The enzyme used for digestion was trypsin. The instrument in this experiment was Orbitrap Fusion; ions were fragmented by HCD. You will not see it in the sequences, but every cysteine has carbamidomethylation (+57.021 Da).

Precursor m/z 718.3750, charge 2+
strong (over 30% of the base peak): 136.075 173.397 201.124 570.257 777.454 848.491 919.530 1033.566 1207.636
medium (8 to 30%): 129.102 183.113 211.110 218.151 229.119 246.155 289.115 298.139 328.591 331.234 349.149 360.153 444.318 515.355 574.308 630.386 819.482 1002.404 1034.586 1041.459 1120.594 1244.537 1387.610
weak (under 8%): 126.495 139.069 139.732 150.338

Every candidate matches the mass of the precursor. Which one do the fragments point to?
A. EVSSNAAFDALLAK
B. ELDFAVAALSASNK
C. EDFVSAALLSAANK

Option A, EVSSNAAFDALLAK.

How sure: 99%
Peak annotations:
y1-H2O	129.102
a2	201.124
b2-H2O	211.110
y2	218.151
b2	229.119
int(SSN)	289.115
b3-H2O	298.139
y3	331.234
int(SSNA)	360.153
y4	444.318
y5	515.355
b6-H2O	570.257
y6	630.386
y7	777.454
y8	848.491
y9	919.530
y10	1033.566
y11	1120.594
y12	1207.636